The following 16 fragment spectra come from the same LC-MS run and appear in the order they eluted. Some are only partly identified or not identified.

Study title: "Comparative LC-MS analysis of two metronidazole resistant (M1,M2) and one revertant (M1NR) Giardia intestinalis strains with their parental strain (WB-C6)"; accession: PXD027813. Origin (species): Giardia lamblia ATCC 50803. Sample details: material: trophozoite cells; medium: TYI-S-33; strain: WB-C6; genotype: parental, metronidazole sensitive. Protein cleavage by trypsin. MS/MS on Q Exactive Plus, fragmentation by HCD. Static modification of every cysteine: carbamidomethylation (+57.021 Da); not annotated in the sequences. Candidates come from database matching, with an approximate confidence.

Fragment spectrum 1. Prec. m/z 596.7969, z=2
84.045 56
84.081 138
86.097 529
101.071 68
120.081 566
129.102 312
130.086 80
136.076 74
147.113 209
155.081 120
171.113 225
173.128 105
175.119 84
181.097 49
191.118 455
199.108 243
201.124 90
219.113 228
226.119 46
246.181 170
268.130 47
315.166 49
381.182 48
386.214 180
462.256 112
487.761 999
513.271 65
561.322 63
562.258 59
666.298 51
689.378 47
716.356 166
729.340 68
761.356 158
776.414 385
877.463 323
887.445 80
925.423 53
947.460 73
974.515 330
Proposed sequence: PGITYVDENGK
Confidence: 0.65
Runners-up: M[Oxidation]APKGTSLDEK, probability 0.05
Another sequence also explains some of the peaks.
Labelled peaks for the leading candidate:
84.045 56 imm E-H2O
84.081 138 imm K-NH3
86.097 529 imm L/I
101.071 68 ?
120.081 566 ?
129.102 312 y1-H2O
130.086 80 y1-NH3
136.076 74 imm Y
147.113 209 y1
155.081 120 b2
171.113 225 ?
173.128 105 ?
175.119 84 ?
181.097 49 ?
191.118 455 ?
199.108 243 ?
201.124 90 ?
219.113 228 ?
226.119 46 ?
246.181 170 ?
268.130 47 ?
315.166 49 ?
381.182 48 ?
386.214 180 ?
462.256 112 ?
487.761 999 ?
513.271 65 ?
561.322 63 ?
562.258 59 y5
666.298 51 ?
689.378 47 ?
716.356 166 ?
729.340 68 ?
761.356 158 ?
776.414 385 ?
877.463 323 ?
887.445 80 ?
925.423 53 y8
947.460 73 ?
974.515 330 ?

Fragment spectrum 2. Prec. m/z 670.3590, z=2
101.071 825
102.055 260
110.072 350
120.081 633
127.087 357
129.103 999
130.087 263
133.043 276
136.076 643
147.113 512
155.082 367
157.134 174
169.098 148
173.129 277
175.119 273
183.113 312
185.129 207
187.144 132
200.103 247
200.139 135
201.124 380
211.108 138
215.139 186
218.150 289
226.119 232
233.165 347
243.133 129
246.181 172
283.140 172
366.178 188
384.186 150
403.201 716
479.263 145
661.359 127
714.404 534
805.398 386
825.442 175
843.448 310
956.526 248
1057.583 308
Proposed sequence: GPQTIEPIEEVK
Confidence: 0.99
Labelled peaks:
101.071 825 imm Q
102.055 260 imm E
110.072 350 ?
120.081 633 ?
127.087 357 a2
129.103 999 y1-H2O
130.087 263 y1-NH3
133.043 276 ?
136.076 643 ?
147.113 512 y1
155.082 367 b2
157.134 174 ?
169.098 148 ?
173.129 277 ?
175.119 273 ?
183.113 312 ?
185.129 207 ?
187.144 132 ?
200.103 247 ?
200.139 135 ?
201.124 380 ?
211.108 138 ?
215.139 186 ?
218.150 289 ?
226.119 232 ?
233.165 347 ?
243.133 129 ?
246.181 172 y2
283.140 172 b3
366.178 188 b4-H2O
384.186 150 b4
403.201 716 ?
479.263 145 b5-H2O
661.359 127 prec-H2O(2+)
714.404 534 y6
805.398 386 ?
825.442 175 y7-H2O
843.448 310 y7
956.526 248 y8
1057.583 308 y9

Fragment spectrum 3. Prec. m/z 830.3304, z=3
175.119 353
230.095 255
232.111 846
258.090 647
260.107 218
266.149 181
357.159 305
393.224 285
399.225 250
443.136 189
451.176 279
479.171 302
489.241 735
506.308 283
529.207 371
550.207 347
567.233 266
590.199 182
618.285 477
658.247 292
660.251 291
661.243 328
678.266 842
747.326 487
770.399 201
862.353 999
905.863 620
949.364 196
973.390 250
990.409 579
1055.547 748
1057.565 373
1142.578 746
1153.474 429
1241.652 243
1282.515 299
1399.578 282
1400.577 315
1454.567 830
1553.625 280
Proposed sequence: CGGGFAQPCVGDEYQDEEGQER selected as M+1
Confidence: 0.99
Labelled peaks:
175.119 353 y1
230.095 255 int PC-CO
232.111 846 int CV-CO
258.090 647 int PC
260.107 218 int CV
266.149 181 ?
357.159 305 int PCV
393.224 285 ?
399.225 250 ?
443.136 189 ?
451.176 279 a5
479.171 302 b5
489.241 735 y4
506.308 283 ?
529.207 371 int PCVGD
550.207 347 b6
567.233 266 ?
590.199 182 ?
618.285 477 y5
658.247 292 int PCVGDE
660.251 291 b7-H2O
661.243 328 b7-NH3
678.266 842 b7
747.326 487 y6
770.399 201 ?
862.353 999 y7
905.863 620 y15(2+)
949.364 196 ?
973.390 250 y8-NH3
990.409 579 y8
1055.547 748 ?
1057.565 373 ?
1142.578 746 ?
1153.474 429 y9
1241.652 243 ?
1282.515 299 y10
1399.578 282 ?
1400.577 315 ?
1454.567 830 y12
1553.625 280 y13

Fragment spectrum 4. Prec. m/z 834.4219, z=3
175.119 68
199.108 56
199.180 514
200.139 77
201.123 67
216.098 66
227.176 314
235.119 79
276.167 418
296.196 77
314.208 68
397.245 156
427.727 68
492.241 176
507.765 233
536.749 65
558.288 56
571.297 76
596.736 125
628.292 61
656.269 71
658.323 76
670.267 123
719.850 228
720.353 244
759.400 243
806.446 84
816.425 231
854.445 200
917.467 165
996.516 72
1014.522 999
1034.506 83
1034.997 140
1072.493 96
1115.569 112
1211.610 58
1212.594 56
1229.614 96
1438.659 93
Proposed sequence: LISTPSSELNSAANTPTGPGITDTR selected as M+1
Confidence: 0.90
Labelled peaks:
175.119 68 y1
199.108 56 int TP
199.180 514 a2
200.139 77 ?
201.123 67 int IS
216.098 66 int NT
227.176 314 b2
235.119 79 ?
276.167 418 y2
296.196 77 b3-H2O
314.208 68 b3
397.245 156 b4-H2O
427.727 68 ?
492.241 176 y4
507.765 233 y10(2+)
536.749 65 ?
558.288 56 y11(2+)
571.297 76 ?
596.736 125 ?
628.292 61 int PSSELN
656.269 71 ?
658.323 76 ?
670.267 123 ?
719.850 228 ?
720.353 244 ?
759.400 243 y7
806.446 84 ?
816.425 231 y8
854.445 200 ?
917.467 165 y9
996.516 72 y10-H2O
1014.522 999 y10
1034.506 83 y21-H2O(2+)
1034.997 140 y21-NH3(2+)
1072.493 96 ?
1115.569 112 y11
1211.610 58 y12-H2O
1212.594 56 y12-NH3
1229.614 96 y12
1438.659 93 ?

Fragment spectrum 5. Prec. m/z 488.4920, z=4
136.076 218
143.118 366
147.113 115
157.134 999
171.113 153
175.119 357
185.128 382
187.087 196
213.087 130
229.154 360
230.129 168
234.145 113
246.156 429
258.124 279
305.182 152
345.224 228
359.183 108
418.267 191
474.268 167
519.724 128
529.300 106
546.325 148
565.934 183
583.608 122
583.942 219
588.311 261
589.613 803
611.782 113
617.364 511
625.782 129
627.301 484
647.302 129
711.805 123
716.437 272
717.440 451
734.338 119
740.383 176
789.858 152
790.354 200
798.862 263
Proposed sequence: ALAVEDEKNEILNEVAR + a calcium ion in place of two protons (+37.947 Da) (site open)
Confidence: 0.90
Labelled peaks:
136.076 218 ?
143.118 366 int AV-CO
147.113 115 ?
157.134 999 a2
171.113 153 int AV
175.119 357 y1
185.128 382 b2
187.087 196 ?
213.087 130 ?
229.154 360 ?
230.129 168 ?
234.145 113 ?
246.156 429 y2
258.124 279 ?
305.182 152 ?
345.224 228 y3
359.183 108 ?
418.267 191 ?
474.268 167 y4
519.724 128 ?
529.300 106 ?
546.325 148 ?
565.934 183 y14(3+)
583.608 122 ?
583.942 219 ?
588.311 261 y5
589.613 803 y15(3+)
611.782 113 ?
617.364 511 ?
625.782 129 b11(2+)
627.301 484 y16(3+)
647.302 129 ?
711.805 123 ?
716.437 272 ?
717.440 451 ?
734.338 119 y12(2+)
740.383 176 ?
789.858 152 y13-H2O(2+)
790.354 200 y13-NH3(2+)
798.862 263 y13(2+)

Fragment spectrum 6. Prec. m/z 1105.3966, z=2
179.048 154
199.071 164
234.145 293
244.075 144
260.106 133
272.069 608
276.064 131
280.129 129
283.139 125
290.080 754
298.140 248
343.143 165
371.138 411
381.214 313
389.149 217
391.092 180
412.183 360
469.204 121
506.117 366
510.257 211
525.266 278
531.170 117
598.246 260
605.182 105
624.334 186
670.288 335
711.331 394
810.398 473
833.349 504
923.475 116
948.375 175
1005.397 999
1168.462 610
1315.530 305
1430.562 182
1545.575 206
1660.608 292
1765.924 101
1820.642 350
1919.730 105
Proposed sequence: ECVCDDDFYGDYCEFSK selected as M+1
Confidence: 0.99
Labelled peaks:
179.048 154 ?
199.071 164 ?
234.145 293 y2
244.075 144 ?
260.106 133 int CV
272.069 608 b2-H2O
276.064 131 int CD
280.129 129 ?
283.139 125 ?
290.080 754 b2
298.140 248 ?
343.143 165 ?
371.138 411 b3-H2O
381.214 313 y3
389.149 217 b3
391.092 180 int CDD
412.183 360 ?
469.204 121 ?
506.117 366 int CDDD
510.257 211 y4
525.266 278 ?
531.170 117 b4-H2O
598.246 260 ?
605.182 105 ?
624.334 186 ?
670.288 335 y5
711.331 394 ?
810.398 473 ?
833.349 504 y6
923.475 116 ?
948.375 175 y7
1005.397 999 y8
1168.462 610 y9
1315.530 305 y10
1430.562 182 y11
1545.575 206 y12
1660.608 292 y13
1765.924 101 ?
1820.642 350 y14
1919.730 105 ?

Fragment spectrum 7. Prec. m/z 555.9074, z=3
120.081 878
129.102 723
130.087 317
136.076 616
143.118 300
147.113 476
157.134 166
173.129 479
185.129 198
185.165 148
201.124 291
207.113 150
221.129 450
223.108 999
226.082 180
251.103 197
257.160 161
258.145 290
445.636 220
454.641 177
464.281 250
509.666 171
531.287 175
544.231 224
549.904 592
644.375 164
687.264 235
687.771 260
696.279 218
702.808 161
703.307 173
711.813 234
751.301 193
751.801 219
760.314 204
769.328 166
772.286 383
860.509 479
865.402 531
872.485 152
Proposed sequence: ENSYNFDQLLEQK and a calcium ion in place of two protons (+37.947 Da), position not fixed by the fragments
Confidence: 0.40
Labelled peaks:
120.081 878 imm F
129.102 723 y1-H2O
130.087 317 y1-NH3
136.076 616 imm Y
143.118 300 ?
147.113 476 y1
157.134 166 ?
173.129 479 ?
185.129 198 ?
185.165 148 ?
201.124 291 ?
207.113 150 ?
221.129 450 ?
223.108 999 ?
226.082 180 b2-H2O
251.103 197 ?
257.160 161 y2-H2O
258.145 290 y2-NH3
445.636 220 ?
454.641 177 ?
464.281 250 ?
509.666 171 ?
531.287 175 ?
544.231 224 ?
549.904 592 prec-H2O(3+)
644.375 164 ?
687.264 235 ?
687.771 260 ?
696.279 218 ?
702.808 161 y11-H2O(2+)
703.307 173 y11-NH3(2+)
711.813 234 y11(2+)
751.301 193 ?
751.801 219 ?
760.314 204 y12-NH3(2+)
769.328 166 ?
772.286 383 ?
860.509 479 ?
865.402 531 ?
872.485 152 ?

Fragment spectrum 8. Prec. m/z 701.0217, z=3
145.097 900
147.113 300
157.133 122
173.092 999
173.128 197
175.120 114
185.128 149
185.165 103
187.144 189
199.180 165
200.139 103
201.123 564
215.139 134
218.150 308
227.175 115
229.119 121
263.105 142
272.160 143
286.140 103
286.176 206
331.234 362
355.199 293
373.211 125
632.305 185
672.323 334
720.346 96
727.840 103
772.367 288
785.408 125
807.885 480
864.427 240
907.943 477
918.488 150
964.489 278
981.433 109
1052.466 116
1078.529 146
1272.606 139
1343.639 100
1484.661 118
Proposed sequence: TALSLAAEAGHDECVMILAK selected as M+1
Confidence: 0.99
Labelled peaks:
145.097 900 a2
147.113 300 y1
157.133 122 int AL-CO
173.092 999 b2
173.128 197 ?
175.120 114 ?
185.128 149 int AL
185.165 103 ?
187.144 189 ?
199.180 165 int IL-CO
200.139 103 y2-H2O
201.123 564 y2-NH3
215.139 134 ?
218.150 308 y2
227.175 115 int IL
229.119 121 ?
263.105 142 ?
272.160 143 int ALS
286.140 103 ?
286.176 206 b3
331.234 362 y3
355.199 293 b4-H2O
373.211 125 b4
632.305 185 ?
672.323 334 y12(2+)
720.346 96 ?
727.840 103 y13-H2O(2+)
772.367 288 y14(2+)
785.408 125 ?
807.885 480 y15(2+)
864.427 240 y16(2+)
907.943 477 y17(2+)
918.488 150 ?
964.489 278 y18(2+)
981.433 109 ?
1052.466 116 ?
1078.529 146 y9
1272.606 139 y11
1343.639 100 y12
1484.661 118 ?

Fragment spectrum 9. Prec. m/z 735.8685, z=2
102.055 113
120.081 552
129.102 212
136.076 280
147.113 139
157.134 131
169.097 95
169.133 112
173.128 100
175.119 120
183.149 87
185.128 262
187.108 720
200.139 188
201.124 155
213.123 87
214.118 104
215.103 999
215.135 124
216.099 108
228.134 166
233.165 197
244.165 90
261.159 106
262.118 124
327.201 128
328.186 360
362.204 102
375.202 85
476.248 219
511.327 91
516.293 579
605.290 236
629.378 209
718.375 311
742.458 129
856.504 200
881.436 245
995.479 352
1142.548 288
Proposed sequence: DVLFNYLENNTK selected as M+1
Confidence: 0.99
Labelled peaks:
102.055 113 imm E
120.081 552 imm F
129.102 212 y1-H2O
136.076 280 imm Y
147.113 139 y1
157.134 131 ?
169.097 95 ?
169.133 112 ?
173.128 100 ?
175.119 120 ?
183.149 87 ?
185.128 262 ?
187.108 720 a2
200.139 188 ?
201.124 155 ?
213.123 87 ?
214.118 104 ?
215.103 999 b2
215.135 124 ?
216.099 108 int NT
228.134 166 ?
233.165 197 int LF-CO
244.165 90 ?
261.159 106 int LF
262.118 124 int FN
327.201 128 ?
328.186 360 b3
362.204 102 y3
375.202 85 int LFN
476.248 219 y4
511.327 91 ?
516.293 579 ?
605.290 236 y5
629.378 209 ?
718.375 311 y6
742.458 129 ?
856.504 200 ?
881.436 245 y7
995.479 352 y8
1142.548 288 y9

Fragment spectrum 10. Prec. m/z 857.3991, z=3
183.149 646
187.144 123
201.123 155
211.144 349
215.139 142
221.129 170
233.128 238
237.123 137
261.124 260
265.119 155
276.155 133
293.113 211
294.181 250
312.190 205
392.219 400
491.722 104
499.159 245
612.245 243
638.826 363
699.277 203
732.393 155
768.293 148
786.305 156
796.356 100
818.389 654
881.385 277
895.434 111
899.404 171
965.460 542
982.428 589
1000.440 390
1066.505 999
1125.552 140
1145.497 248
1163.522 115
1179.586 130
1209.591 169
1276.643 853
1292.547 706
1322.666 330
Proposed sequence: DDMHLSSLTYEPITFGNEEIEK selected as M+2
Confidence: 0.99
Labelled peaks:
183.149 646 int PI-CO
187.144 123 int LT-CO
201.123 155 int LS
211.144 349 int PI
215.139 142 int LT
221.129 170 ?
233.128 238 ?
237.123 137 int TY-CO
261.124 260 ?
265.119 155 int TY
276.155 133 y2
293.113 211 int YE
294.181 250 int PIT-H2O
312.190 205 int PIT
392.219 400 ?
491.722 104 b9-H2O(2+)
499.159 245 b4
612.245 243 b5
638.826 363 y11(2+)
699.277 203 b6
732.393 155 ?
768.293 148 b7-H2O
786.305 156 b7
796.356 100 ?
818.389 654 y7
881.385 277 b8-H2O
895.434 111 ?
899.404 171 ?
965.460 542 y8
982.428 589 b9-H2O
1000.440 390 b9
1066.505 999 y9
1125.552 140 ?
1145.497 248 b10-H2O
1163.522 115 ?
1179.586 130 y10
1209.591 169 ?
1276.643 853 y11
1292.547 706 b11
1322.666 330 ?

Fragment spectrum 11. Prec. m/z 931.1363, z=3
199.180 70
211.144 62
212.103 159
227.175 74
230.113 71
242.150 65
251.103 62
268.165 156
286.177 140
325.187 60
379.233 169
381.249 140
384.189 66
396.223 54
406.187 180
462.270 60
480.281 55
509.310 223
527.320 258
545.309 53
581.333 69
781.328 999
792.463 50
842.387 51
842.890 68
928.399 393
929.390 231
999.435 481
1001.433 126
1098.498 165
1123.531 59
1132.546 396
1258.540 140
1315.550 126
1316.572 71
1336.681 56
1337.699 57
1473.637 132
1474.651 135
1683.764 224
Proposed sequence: LLQTAPPAITTPLGTGCVAFPYDCAR selected as M+1
Confidence: 0.90
Labelled peaks:
199.180 70 a2
211.144 62 int PL
212.103 159 int QT-H2O
227.175 74 b2
230.113 71 int QT
242.150 65 int LQ
251.103 62 ?
268.165 156 int PLG
286.177 140 int AIT
325.187 60 ?
379.233 169 int PPAI
381.249 140 ?
384.189 66 ?
396.223 54 ?
406.187 180 y3
462.270 60 ?
480.281 55 int PPAIT
509.310 223 b5-H2O
527.320 258 b5
545.309 53 ?
581.333 69 int PPAITT
781.328 999 y6
792.463 50 b8
842.387 51 y15(2+)
842.890 68 y15(2+)+i
928.399 393 y7
929.390 231 ?
999.435 481 y8
1001.433 126 ?
1098.498 165 y9
1123.531 59 y21-H2O(2+)
1132.546 396 y21(2+)
1258.540 140 y10
1315.550 126 y11
1316.572 71 ?
1336.681 56 ?
1337.699 57 ?
1473.637 132 y13
1474.651 135 y13+i
1683.764 224 y15

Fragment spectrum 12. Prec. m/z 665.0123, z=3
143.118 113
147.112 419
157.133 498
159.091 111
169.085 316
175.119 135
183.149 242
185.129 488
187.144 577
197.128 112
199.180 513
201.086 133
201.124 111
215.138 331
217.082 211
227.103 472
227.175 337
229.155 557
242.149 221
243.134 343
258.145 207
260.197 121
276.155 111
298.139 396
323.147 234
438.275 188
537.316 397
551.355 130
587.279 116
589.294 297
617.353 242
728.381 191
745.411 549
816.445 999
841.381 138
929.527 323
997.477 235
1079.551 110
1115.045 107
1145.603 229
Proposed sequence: IAEGFSLESELAQDLIEK selected as M+1
Confidence: 0.90
Labelled peaks:
143.118 113 ?
147.112 419 y1
157.133 498 a2
159.091 111 ?
169.085 316 ?
175.119 135 ?
183.149 242 ?
185.129 488 b2
187.144 577 ?
197.128 112 ?
199.180 513 ?
201.086 133 ?
201.124 111 ?
215.138 331 ?
217.082 211 ?
227.103 472 ?
227.175 337 ?
229.155 557 ?
242.149 221 ?
243.134 343 ?
258.145 207 y2-H2O
260.197 121 ?
276.155 111 y2
298.139 396 ?
323.147 234 ?
438.275 188 ?
537.316 397 ?
551.355 130 ?
587.279 116 b6-H2O
589.294 297 ?
617.353 242 y5
728.381 191 y6-NH3
745.411 549 y6
816.445 999 y7
841.381 138 ?
929.527 323 y8
997.477 235 ?
1079.551 110 ?
1115.045 107 ?
1145.603 229 y10

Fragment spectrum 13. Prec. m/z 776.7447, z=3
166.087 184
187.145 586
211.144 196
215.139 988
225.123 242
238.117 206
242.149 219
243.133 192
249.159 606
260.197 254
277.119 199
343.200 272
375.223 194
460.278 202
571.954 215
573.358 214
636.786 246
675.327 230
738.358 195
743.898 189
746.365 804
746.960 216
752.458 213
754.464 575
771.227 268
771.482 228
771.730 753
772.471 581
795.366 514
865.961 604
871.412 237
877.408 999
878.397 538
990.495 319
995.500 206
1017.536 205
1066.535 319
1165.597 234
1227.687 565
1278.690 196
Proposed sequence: TLQLLEDVGPTGLLMANDADLK selected as M+1
Confidence: 0.90
Labelled peaks:
166.087 184 ?
187.145 586 a2
211.144 196 ?
215.139 988 b2
225.123 242 ?
238.117 206 ?
242.149 219 ?
243.133 192 ?
249.159 606 ?
260.197 254 y2
277.119 199 ?
343.200 272 b3
375.223 194 y3
460.278 202 ?
571.954 215 ?
573.358 214 ?
636.786 246 ?
675.327 230 y6
738.358 195 ?
743.898 189 ?
746.365 804 y7
746.960 216 ?
752.458 213 ?
754.464 575 ?
771.227 268 ?
771.482 228 ?
771.730 753 ?
772.471 581 ?
795.366 514 ?
865.961 604 ?
871.412 237 y17-NH3(2+)
877.408 999 y8
878.397 538 ?
990.495 319 y9
995.500 206 ?
1017.536 205 ?
1066.535 319 ?
1165.597 234 ?
1227.687 565 ?
1278.690 196 ?

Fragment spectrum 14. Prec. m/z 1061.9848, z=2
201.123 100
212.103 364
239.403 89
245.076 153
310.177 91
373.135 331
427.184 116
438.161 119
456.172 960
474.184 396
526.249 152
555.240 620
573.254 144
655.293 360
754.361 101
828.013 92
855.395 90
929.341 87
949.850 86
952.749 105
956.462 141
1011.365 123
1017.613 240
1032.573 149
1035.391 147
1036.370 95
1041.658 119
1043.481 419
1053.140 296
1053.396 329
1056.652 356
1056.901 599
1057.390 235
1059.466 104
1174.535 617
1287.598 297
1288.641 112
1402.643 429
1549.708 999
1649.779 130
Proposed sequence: DEQTVFDIMSTTVESEYK selected as M+1
Confidence: 0.99
Labelled peaks:
201.123 100 int TV
212.103 364 ?
239.403 89 ?
245.076 153 b2
310.177 91 y2
373.135 331 b3
427.184 116 ?
438.161 119 ?
456.172 960 b4-H2O
474.184 396 b4
526.249 152 y4
555.240 620 b5-H2O
573.254 144 b5
655.293 360 y5
754.361 101 y6
828.013 92 ?
855.395 90 y7
929.341 87 ?
949.850 86 ?
952.749 105 ?
956.462 141 y8
1011.365 123 ?
1017.613 240 ?
1032.573 149 ?
1035.391 147 ?
1036.370 95 ?
1041.658 119 ?
1043.481 419 y9
1053.140 296 ?
1053.396 329 ?
1056.652 356 ?
1056.901 599 ?
1057.390 235 ?
1059.466 104 ?
1174.535 617 y10
1287.598 297 y11
1288.641 112 ?
1402.643 429 y12
1549.708 999 y13
1649.779 130 ?

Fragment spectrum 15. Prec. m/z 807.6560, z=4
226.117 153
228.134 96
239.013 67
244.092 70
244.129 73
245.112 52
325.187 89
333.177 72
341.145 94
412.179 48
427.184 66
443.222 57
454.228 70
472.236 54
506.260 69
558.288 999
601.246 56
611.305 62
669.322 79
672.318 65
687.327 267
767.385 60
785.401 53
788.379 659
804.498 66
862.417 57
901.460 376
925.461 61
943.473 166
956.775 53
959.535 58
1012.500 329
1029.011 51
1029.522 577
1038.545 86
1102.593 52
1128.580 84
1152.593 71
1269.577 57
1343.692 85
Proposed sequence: GVSVEAELGTLGGIEEDVQNTVQLTEPQDAK selected as M+1
Confidence: 0.90
Labelled peaks:
226.117 153 b3-H2O
228.134 96 int VQ
239.013 67 ?
244.092 70 int QD
244.129 73 b3
245.112 52 ?
325.187 89 b4-H2O
333.177 72 y3
341.145 94 int PQD
412.179 48 int PQDA
427.184 66 ?
443.222 57 y4-H2O
454.228 70 b5-H2O
472.236 54 b5
506.260 69 y9-H2O(2+)
558.288 999 y5
601.246 56 ?
611.305 62 ?
669.322 79 y6-H2O
672.318 65 b7
687.327 267 y6
767.385 60 b8-H2O
785.401 53 b8
788.379 659 y7
804.498 66 ?
862.417 57 ?
901.460 376 y8
925.461 61 b10-H2O
943.473 166 b10
956.775 53 ?
959.535 58 ?
1012.500 329 y9-NH3
1029.011 51 y18(2+)
1029.522 577 y9
1038.545 86 b11-H2O
1102.593 52 ?
1128.580 84 y10
1152.593 71 b13-H2O
1269.577 57 ?
1343.692 85 y12

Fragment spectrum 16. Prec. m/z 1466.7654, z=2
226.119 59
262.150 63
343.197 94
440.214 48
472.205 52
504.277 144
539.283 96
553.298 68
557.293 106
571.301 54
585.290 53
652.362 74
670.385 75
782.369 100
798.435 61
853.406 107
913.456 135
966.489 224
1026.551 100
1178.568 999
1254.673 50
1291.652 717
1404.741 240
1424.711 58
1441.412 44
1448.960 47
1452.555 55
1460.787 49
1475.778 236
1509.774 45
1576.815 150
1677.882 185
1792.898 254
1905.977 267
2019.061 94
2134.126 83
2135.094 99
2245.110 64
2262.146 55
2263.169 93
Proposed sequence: VGSVVDIQDILDTTAILPDLAYDEISR selected as M+1
Confidence: 0.99
Labelled peaks:
226.119 59 b3-H2O
262.150 63 y2
343.197 94 b4
440.214 48 ?
472.205 52 int DIQD
504.277 144 y4
539.283 96 b6-H2O
553.298 68 ?
557.293 106 b6
571.301 54 ?
585.290 53 ?
652.362 74 b7-H2O
670.385 75 ?
782.369 100 y6
798.435 61 b8
853.406 107 y7
913.456 135 b9
966.489 224 y8
1026.551 100 b10
1178.568 999 y10
1254.673 50 ?
1291.652 717 y11
1404.741 240 y12
1424.711 58 ?
1441.412 44 ?
1448.960 47 ?
1452.555 55 ?
1460.787 49 ?
1475.778 236 y13
1509.774 45 b15-H2O
1576.815 150 y14
1677.882 185 y15
1792.898 254 y16
1905.977 267 y17
2019.061 94 y18
2134.126 83 ?
2135.094 99 ?
2245.110 64 y20-NH3
2262.146 55 y20
2263.169 93 ?